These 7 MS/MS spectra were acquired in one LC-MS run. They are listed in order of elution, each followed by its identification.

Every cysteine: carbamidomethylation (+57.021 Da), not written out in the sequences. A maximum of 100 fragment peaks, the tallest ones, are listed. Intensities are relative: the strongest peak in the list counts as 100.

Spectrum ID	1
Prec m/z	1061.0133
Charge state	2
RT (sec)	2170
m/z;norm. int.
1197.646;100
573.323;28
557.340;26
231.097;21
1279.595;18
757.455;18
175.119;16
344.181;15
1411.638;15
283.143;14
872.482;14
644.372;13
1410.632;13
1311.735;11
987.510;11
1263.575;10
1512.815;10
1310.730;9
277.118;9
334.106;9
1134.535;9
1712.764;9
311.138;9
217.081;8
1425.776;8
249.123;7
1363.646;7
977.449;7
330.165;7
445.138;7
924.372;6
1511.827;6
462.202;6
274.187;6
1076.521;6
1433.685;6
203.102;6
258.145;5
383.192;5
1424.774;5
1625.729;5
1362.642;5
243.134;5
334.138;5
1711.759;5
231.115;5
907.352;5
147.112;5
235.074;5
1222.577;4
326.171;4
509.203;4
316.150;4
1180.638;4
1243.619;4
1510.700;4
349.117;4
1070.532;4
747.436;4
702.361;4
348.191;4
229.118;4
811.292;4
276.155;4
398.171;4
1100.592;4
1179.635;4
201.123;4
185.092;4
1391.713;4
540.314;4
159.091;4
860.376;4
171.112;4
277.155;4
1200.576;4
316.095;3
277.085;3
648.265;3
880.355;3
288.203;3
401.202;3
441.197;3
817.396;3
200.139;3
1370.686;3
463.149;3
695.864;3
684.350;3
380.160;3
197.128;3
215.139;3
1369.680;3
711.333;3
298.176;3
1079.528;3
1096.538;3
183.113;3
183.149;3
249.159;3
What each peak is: 175.119 [y1]; 274.187 [y2]; 557.340 [y5]; 644.372 [y6]; 757.455 [y7]; 872.482 [y8]; 987.510 [y9]; 1100.592 [y10]; 1197.646 [y11]; 1310.730 [y12]; 1424.774 [y13]; 277.118 [b2]; 334.138 [b3]; 811.292 [b7]; 924.372 [b8]; 540.314 [y5-NH3]; 1179.635 [y11-H2O]; 860.376 [b8-CH4SO]; 907.352 [b8-NH3]; 249.123 [a2]; 298.176 [internal LSP]; 316.095 [internal GEM[+15.9949]-H2O]; 316.150 [internal DLS]; 326.171 [internal PID]; 334.106 [internal GEM[+15.9949]]; 349.117 [internal M[+15.9949]SN]; 441.197 [internal PIDD]; 462.202 [internal M[+15.9949]SNL]; 463.149 [internal EGEM[+15.9949]]; 1180.638 [y11-H2O M+1]; 1311.735 [y12 M+1]; 1425.776 [y13 M+1]
Potential peptides:
#1 FEGEM[+15.9949]SNLPIDDLSPSVVR: near certain, 99%
Modifications: oxidation on M5; Calculated mass: 2120.0096 Da; Cleavages seen: 13 of 18

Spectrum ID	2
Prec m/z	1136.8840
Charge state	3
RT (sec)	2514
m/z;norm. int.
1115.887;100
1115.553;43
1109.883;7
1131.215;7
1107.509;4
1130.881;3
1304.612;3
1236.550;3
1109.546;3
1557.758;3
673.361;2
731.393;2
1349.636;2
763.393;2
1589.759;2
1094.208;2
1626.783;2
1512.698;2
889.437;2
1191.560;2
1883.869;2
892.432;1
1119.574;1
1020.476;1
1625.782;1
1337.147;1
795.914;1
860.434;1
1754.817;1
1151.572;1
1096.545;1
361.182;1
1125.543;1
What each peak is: 361.182 [y3]; 673.361 [y6]; 889.437 [y8]; 1020.476 [y9]; 1107.509 [y10]; 1236.550 [y11]; 1349.636 [y12]; 1512.698 [y13]; 1625.782 [y14]; 1754.817 [y15]; 1883.869 [y16]; 1191.560 [y20++]; 1304.612 [y22++]; 763.393 [b13++]; 892.432 [b15++]; 1151.572 [b19++]; 1125.543 [y19-H2O++]; 1115.553 [p-CH4SO+++]; 1130.881 [p-H2O+++]; 1131.215 [p-NH3+++]; 1115.887 [p-CH4SO+++ M+1]; 1626.783 [y14 M+1]
Potential peptides:
#1 EVVM[+15.9949]GIRPENIRDEEIYLESMSENVVEGR: very likely, 90%
Modifications: oxidation on M4; Calculated mass: 3407.6337 Da; Cleavages seen: 13 of 28

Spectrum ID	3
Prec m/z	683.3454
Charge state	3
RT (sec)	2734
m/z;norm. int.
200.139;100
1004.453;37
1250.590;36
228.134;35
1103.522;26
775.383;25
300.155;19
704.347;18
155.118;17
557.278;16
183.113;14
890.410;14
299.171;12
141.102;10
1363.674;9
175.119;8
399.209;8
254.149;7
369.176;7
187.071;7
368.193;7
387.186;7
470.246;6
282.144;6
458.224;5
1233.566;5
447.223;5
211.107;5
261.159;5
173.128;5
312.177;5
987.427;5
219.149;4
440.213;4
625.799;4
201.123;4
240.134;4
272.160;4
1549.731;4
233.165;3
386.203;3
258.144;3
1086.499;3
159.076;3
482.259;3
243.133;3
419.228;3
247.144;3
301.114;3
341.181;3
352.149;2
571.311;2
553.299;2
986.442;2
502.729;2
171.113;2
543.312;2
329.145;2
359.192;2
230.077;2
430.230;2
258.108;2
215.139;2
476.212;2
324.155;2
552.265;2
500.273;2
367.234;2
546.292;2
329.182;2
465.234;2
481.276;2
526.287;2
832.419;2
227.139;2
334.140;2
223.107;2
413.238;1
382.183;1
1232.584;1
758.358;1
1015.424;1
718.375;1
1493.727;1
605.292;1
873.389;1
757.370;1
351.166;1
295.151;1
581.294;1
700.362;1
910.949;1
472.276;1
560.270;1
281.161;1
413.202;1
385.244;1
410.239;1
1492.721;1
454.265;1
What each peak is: 175.119 [y1]; 312.177 [y2]; 399.209 [y3]; 470.246 [y4]; 557.278 [y5]; 704.347 [y6]; 775.383 [y7]; 890.410 [y8]; 1004.453 [y9]; 502.729 [y9++]; 1103.522 [y10]; 552.265 [y10++]; 1250.590 [y11]; 625.799 [y11++]; 1363.674 [y12]; 1492.721 [y13]; 1549.731 [y14]; 910.949 [y17++]; 228.134 [b2]; 299.171 [b3]; 386.203 [b4]; 295.151 [y2-NH3]; 382.183 [y3-NH3]; 757.370 [y7-H2O]; 758.358 [y7-NH3]; 873.389 [y8-NH3]; 986.442 [y9-H2O]; 987.427 [y9-NH3]; 1086.499 [y10-NH3]; 1232.584 [y11-H2O]; 1233.566 [y11-NH3]; 211.107 [b2-NH3]; 281.161 [b3-H2O]; 282.144 [b3-NH3]; 368.193 [b4-H2O]; 369.176 [b4-NH3]; 481.276 [b5-H2O]; 482.259 [b5-NH3]; 200.139 [a2]; 159.076 [internal AS]; 171.113 [internal LG]; 173.128 [internal SL-CO]; 183.113 [internal SL-H2O]; 187.071 [internal GE]; 201.123 [internal SL]; 215.139 [internal EI-CO]; 219.149 [internal FV-CO]; 230.077 [internal ND]; 233.165 [internal IF-CO]; 240.134 [internal SLG-H2O]; 243.133 [internal EI]; 247.144 [internal FV]; 254.149 [internal IAS-H2O]; 258.144 [internal SLG]; 261.159 [internal IF]; 272.160 [internal IAS]; 300.155 [internal LGE]; 301.114 [internal NDA]; 329.145 [internal VND]; 329.182 [internal ASLG]; 334.140 [internal DAF]; 385.244 [internal IASL]; 387.186 [internal SLGE]; 413.238 [internal LGEI]; 447.223 [internal GEIF]; 476.212 [internal FVND]; 1493.727 [y13 M+1]
Potential peptides:
#1 NIASLGEIFVNDAFSASHR: near certain, 99%
Modifications: none; Calculated mass: 2047.0123 Da; Cleavages seen: 17 of 18

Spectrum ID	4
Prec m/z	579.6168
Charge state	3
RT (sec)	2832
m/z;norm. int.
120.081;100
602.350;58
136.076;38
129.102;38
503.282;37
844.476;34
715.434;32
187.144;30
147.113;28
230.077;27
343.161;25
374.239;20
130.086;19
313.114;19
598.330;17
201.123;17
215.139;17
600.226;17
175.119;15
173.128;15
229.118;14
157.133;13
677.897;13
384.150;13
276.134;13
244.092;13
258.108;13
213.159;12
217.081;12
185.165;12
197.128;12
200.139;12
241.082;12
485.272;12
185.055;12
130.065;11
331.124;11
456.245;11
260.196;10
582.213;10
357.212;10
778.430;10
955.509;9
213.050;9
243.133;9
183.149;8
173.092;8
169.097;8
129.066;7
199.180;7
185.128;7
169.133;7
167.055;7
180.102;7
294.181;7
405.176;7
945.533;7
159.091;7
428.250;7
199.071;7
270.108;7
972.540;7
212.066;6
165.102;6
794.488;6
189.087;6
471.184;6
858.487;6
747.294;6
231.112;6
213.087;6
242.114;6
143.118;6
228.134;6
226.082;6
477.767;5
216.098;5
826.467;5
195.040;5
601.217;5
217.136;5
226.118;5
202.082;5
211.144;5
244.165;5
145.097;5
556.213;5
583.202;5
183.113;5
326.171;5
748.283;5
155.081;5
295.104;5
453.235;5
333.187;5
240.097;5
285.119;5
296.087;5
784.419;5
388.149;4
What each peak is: 147.113 [y1]; 260.196 [y2]; 374.239 [y3]; 503.282 [y4]; 602.350 [y5]; 715.434 [y6]; 844.476 [y7]; 972.540 [y8]; 230.077 [b2]; 331.124 [b3]; 129.102 [y1-H2O]; 130.086 [y1-NH3]; 357.212 [y3-NH3]; 485.272 [y4-H2O]; 826.467 [y7-H2O]; 955.509 [y8-NH3]; 477.767 [y8-H2O++]; 212.066 [b2-H2O]; 213.050 [b2-NH3]; 313.114 [b3-H2O]; 384.150 [b4-H2O]; 471.184 [b5-H2O]; 600.226 [b6-H2O]; 747.294 [b7-H2O]; 748.283 [b7-NH3]; 202.082 [a2]; 145.097 [internal TA-CO]; 155.081 [internal TA-H2O]; 173.092 [internal TA]; 185.165 [internal IV-CO]; 189.087 [internal SE-CO]; 199.071 [internal SE-H2O]; 200.139 [internal NI-CO]; 201.123 [internal VE-CO]; 213.159 [internal IV]; 215.139 [internal EI-CO]; 216.098 [internal NT]; 217.081 [internal SE]; 226.082 [internal EN-H2O]; 228.134 [internal NI]; 229.118 [internal VE]; 240.097 [internal QE-H2O]; 243.133 [internal EI]; 244.092 [internal EN]; 258.108 [internal QE]; 276.134 [internal FQ]; 343.161 [internal VEN]; 405.176 [internal EFQ]; 456.245 [internal IVEN]; 120.081 [imm(F)]
Potential peptides:
#1 DNTASEFQEIVENIK: near certain, 99%
Modifications: none; Calculated mass: 1735.8265 Da; Cleavages seen: 10 of 14

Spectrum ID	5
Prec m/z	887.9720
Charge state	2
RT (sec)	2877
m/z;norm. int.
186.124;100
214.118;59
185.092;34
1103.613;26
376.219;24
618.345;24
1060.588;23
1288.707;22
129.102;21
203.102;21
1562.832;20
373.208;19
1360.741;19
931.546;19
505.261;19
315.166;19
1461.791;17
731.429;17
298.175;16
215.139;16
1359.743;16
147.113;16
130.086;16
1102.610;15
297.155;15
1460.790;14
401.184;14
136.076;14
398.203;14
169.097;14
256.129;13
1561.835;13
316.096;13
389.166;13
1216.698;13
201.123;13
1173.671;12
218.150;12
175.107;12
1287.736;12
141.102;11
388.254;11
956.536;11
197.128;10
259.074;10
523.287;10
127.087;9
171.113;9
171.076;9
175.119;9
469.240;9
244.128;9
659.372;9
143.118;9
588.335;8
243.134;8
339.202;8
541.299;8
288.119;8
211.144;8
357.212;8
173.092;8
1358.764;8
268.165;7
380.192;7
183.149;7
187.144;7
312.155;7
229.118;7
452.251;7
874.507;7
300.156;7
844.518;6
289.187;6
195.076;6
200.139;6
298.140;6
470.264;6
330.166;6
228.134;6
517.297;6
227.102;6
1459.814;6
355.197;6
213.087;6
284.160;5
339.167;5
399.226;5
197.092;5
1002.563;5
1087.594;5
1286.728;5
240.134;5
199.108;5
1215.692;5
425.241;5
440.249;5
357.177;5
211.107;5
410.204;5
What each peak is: 147.113 [y1]; 218.150 [y2]; 289.187 [y3]; 376.219 [y4]; 505.261 [y5]; 618.345 [y6]; 731.429 [y7]; 844.518 [y8]; 931.546 [y9]; 1060.588 [y10]; 1173.671 [y11]; 1288.707 [y12]; 1359.743 [y13]; 1460.790 [y14]; 1561.835 [y15]; 214.118 [b2]; 315.166 [b3]; 129.102 [y1-H2O]; 130.086 [y1-NH3]; 200.139 [y2-H2O]; 201.123 [y2-NH3]; 197.092 [b2-NH3]; 297.155 [b3-H2O]; 298.140 [b3-NH3]; 398.203 [b4-H2O]; 469.240 [b5-H2O]; 186.124 [a2]; 173.092 [internal TA]; 175.107 [internal TT-CO]; 185.092 [internal TT-H2O]; 203.102 [internal TT]; 215.139 [internal LE-CO]; 229.118 [internal DL]; 243.134 [internal LE]; 288.119 [internal TAD]; 300.156 [internal ADL]; 312.155 [internal LES-H2O]; 330.166 [internal LES]; 373.208 [internal VTTA]; 389.166 [internal TTAD]; 1360.741 [y13 M+1]; 1461.791 [y14 M+1]; 1562.832 [y15 M+1]
Potential peptides:
#1 NVTTADLESLIIESAAK: near certain, 99%
Modifications: none; Calculated mass: 1773.9360 Da; Cleavages seen: 15 of 16

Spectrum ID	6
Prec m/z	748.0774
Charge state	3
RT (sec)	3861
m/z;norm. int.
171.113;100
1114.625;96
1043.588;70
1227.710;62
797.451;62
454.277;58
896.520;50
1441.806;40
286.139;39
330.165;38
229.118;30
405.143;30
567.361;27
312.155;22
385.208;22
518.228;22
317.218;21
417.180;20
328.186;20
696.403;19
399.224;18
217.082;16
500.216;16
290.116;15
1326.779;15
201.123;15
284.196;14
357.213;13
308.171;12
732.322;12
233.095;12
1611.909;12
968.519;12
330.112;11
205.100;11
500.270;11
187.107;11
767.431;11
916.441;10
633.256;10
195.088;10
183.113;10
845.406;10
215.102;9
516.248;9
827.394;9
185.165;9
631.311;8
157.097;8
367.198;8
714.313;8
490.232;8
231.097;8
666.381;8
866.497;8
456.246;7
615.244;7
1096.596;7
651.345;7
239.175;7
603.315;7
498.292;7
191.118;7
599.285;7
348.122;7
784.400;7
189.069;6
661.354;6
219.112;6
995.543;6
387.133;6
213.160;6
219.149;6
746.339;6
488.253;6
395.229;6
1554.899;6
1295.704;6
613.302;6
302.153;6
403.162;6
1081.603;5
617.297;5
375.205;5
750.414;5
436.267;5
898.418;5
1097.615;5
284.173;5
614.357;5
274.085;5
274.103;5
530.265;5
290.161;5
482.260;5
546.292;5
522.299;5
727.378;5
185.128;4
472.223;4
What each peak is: 317.218 [y3]; 454.277 [y4]; 567.361 [y5]; 696.403 [y6]; 797.451 [y7]; 896.520 [y8]; 1043.588 [y9]; 522.299 [y9++]; 1114.625 [y10]; 1227.710 [y11]; 614.357 [y11++]; 1326.779 [y12]; 1441.806 [y13]; 1554.899 [y14]; 1611.909 [y15]; 171.113 [b2]; 284.196 [b3]; 399.224 [b4]; 500.270 [b5]; 631.311 [b6]; 916.441 [b9]; 436.267 [y4-H2O]; 482.260 [b5-H2O]; 613.302 [b6-H2O]; 603.315 [a6]; 183.113 [internal VT-H2O]; 185.128 [internal IA]; 185.165 [internal VL-CO]; 187.107 [internal DV-CO]; 189.069 [internal MG]; 191.118 [internal AF-CO]; 195.088 [internal HG]; 201.123 [internal VT]; 205.100 [internal TM-CO]; 213.160 [internal VL]; 215.102 [internal DV]; 217.082 [internal DT]; 219.112 [internal AF]; 229.118 [internal LD]; 231.097 [internal TE]; 233.095 [internal TM]; 286.139 [internal GID]; 290.116 [internal TMG]; 302.153 [internal MGI]; 308.171 [internal IHG]; 312.155 [internal LDT-H2O]; 328.186 [internal VLD]; 330.112 [internal DTM-H2O]; 330.165 [internal LDT]; 348.122 [internal DTM]; 385.208 [internal GIDV]; 405.143 [internal DTMG]; 417.180 [internal MGID]
Potential peptides:
#1 AVLDTMGIDVIAFVTEIHGIK: near certain, 99%
Modifications: none; Calculated mass: 2241.2079 Da; Cleavages seen: 17 of 20

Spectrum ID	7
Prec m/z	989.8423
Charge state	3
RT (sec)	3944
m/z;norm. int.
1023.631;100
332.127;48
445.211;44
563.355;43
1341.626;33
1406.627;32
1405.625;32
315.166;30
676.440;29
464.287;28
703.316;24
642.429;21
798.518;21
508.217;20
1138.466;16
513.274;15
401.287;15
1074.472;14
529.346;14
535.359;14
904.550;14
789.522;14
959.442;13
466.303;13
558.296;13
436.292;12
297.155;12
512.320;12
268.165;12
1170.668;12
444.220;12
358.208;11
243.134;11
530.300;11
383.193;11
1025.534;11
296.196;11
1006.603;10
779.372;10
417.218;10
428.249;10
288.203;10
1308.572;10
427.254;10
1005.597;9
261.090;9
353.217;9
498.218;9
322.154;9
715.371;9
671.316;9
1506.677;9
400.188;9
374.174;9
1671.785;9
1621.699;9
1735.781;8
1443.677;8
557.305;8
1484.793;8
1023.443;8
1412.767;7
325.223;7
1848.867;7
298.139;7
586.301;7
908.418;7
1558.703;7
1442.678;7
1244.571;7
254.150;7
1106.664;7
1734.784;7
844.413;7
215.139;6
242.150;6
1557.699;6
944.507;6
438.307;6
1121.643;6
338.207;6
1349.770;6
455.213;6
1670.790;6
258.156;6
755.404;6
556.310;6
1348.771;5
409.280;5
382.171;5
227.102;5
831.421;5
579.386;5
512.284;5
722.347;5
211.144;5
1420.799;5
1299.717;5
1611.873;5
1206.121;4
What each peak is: 322.154 [y2]; 508.217 [y4]; 722.347 [y6]; 779.372 [y7]; 908.418 [y8]; 1023.443 [y9]; 1138.466 [y10]; 1308.572 [y12]; 1405.625 [y13]; 703.316 [y13++]; 1506.677 [y14]; 1621.699 [y15]; 1734.784 [y16]; 332.127 [b3]; 445.211 [b4]; 558.296 [b5]; 258.156 [y2-CH4SO]; 444.220 [y4-CH4SO]; 557.305 [y5-CH4SO]; 715.371 [y7-CH4SO]; 844.413 [y8-CH4SO]; 959.442 [y9-CH4SO]; 1074.472 [y10-CH4SO]; 1244.571 [y12-CH4SO]; 1341.626 [y13-CH4SO]; 671.316 [y13-CH4SO++]; 1442.678 [y14-CH4SO]; 1557.699 [y15-CH4SO]; 1670.790 [y16-CH4SO]; 417.218 [a4]; 530.300 [a5]; 254.150 [internal GPV]; 268.165 [internal PLG]; 296.196 [internal PVV]; 353.217 [internal GPVV]; 374.174 [internal MEL]; 383.193 [internal PGID]; 409.280 [internal PVVI]; 464.287 [internal PLGPV]; 498.218 [internal PGIDD]; 563.355 [internal PLGPVV]; 1406.627 [y13 M+1]; 1443.677 [y14-CH4SO M+1]; 1558.703 [y15-CH4SO M+1]; 1671.785 [y16-CH4SO M+1]; 1735.781 [y16 M+1]
Potential peptides:
#1 AMELLPLGPVVIIDTPGIDDEGTLGEM[+15.9949]R: near certain, 99%
Modifications: oxidation on M27; Calculated mass: 2966.4981 Da; Cleavages seen: 15 of 27

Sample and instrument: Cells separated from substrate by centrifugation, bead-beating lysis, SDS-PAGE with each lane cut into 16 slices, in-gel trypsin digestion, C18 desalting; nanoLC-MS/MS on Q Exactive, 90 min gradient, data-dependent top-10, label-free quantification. The sample: organism: SEM1b microbial consortium (Ruminiclostridium thermocellum, Coprothermobacter proteolyticus, Methanothermobacter thermautotrophicus and others); material: cells from culture; medium: spruce cellulose medium; time: 13 h. Enzyme used for proteolysis: trypsin. Measured on Q Exactive (HCD).